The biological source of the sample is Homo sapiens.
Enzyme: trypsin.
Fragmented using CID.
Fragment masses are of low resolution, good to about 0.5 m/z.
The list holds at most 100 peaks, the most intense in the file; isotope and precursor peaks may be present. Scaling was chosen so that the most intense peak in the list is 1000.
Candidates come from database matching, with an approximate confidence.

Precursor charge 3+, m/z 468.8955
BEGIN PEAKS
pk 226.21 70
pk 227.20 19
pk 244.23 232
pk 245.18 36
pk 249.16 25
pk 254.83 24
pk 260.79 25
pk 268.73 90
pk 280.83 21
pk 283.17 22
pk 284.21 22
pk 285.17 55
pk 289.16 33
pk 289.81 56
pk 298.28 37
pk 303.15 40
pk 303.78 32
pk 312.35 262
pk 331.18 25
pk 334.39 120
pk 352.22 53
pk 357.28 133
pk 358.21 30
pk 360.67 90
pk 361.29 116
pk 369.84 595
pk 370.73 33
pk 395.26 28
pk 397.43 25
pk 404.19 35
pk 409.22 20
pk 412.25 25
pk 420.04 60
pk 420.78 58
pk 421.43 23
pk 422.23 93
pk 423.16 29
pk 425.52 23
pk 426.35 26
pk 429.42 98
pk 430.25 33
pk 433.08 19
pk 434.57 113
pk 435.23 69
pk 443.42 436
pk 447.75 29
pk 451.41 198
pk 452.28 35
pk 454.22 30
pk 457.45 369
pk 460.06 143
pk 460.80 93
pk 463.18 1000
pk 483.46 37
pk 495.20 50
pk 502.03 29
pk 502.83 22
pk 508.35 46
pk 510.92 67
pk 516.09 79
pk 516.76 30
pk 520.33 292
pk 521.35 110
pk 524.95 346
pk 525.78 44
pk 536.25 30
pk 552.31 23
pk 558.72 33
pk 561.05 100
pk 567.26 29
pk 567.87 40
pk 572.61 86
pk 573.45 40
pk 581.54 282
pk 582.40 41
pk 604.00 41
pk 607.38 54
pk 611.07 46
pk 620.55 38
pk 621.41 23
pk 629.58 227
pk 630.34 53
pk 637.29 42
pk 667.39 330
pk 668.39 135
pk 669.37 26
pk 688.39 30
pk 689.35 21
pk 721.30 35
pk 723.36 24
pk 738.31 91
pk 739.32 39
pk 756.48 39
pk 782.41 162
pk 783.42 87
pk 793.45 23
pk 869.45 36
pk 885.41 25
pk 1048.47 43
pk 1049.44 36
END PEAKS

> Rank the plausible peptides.
  FHHNSDFYIPK (prob. 99%)

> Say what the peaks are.
244.23 = y2 | 357.28 = y3 | 520.33 = y4 | 667.39 = y5 | 334.39 = y5++ | 782.41 = y6 | 869.45 = y7 | 561.05 = y9++ | 285.17 = b2 | 422.23 = b3 | 536.25 = b4 | 268.73 = b4++ | 312.35 = b5++ | 738.31 = b6 | 369.84 = b6++ | 885.41 = b7 | 443.42 = b7++ | 1048.47 = b8 | 524.95 = b8++ | 581.54 = b9++ | 226.21 = y2-H2O | 404.19 = b3-H2O | 360.67 = b6-H2O++ | 629.58 = y10++ or b10++ | 463.18 = prec-H2O+++ | 358.21 = y3 M+1 | 423.16 = b3 M+1 | 521.35 = y4 M+1 | 668.39 = y5 M+1 | 739.32 = b6 M+1 | 783.42 = y6 M+1 | 1049.44 = b8 M+1

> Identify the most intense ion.
m/z 463.18 is labelled prec-H2O+++, which refers to the whole peptide after loss of water.

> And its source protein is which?
Low affinity immunoglobulin gamma Fc region receptor III-A (FCGR3A, P08637), residues 151 to 161.

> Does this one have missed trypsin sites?
Missed cleavages: none.

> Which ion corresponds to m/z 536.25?
m/z 536.25 is assigned as b4, that is, the first 4 residues (FHHN), charge 1+.